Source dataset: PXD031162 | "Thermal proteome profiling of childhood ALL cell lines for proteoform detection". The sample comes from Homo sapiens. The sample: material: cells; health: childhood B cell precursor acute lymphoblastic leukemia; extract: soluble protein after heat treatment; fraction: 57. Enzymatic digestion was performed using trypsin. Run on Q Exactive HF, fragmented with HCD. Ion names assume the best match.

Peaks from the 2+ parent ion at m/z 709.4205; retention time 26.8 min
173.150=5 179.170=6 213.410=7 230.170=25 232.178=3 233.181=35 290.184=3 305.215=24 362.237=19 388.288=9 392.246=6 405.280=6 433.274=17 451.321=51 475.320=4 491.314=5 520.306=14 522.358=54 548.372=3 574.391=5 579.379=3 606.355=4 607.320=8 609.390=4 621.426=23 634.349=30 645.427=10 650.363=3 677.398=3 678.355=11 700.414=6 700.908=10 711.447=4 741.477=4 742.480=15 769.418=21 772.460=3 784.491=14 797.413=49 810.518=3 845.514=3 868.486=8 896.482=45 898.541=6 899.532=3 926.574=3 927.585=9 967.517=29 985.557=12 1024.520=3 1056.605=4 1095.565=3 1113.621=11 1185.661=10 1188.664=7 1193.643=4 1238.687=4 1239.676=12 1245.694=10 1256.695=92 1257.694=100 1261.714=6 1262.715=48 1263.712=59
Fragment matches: 451.321 -> y1 +K[TMTpro] | 522.358 -> y2 +A | 621.426 -> y3 +V | 784.491 -> y4 +Y | 898.541 -> y5 +N | 985.557 -> y6 +S | 1056.605 -> y7 +A | 362.237 -> b1 +[TMTpro]-G | 433.274 -> b2 +A | 520.306 -> b3 +S | 634.349 -> b4 +N | 797.413 -> b5 +Y | 896.482 -> b6 +V | 967.517 -> b7 +A | 405.280 -> a2 | 606.355 -> a4 | 769.418 -> a5 | 868.486 -> a6 | 700.414 -> precursor-H2O^2 | 700.908 -> precursor-NH3^2 | 305.215 -> cleaved tag
Possible identities:
- [TMTpro]-GASNYVAK[TMTpro] | 99%
Formula: C51[13C]14H106N12[15N]4O18; Calculated monoisotopic mass: 1416.8222 Da; Precursor error: +3.0 ppm; Bonds covered: 7 of 7; From protein: Eukaryotic elongation factor 2 kinase (EEF2K, O00418); Protein positions: 163-170; Neutral mass: 1416.826 Da; Order not fixed by the main ion series: none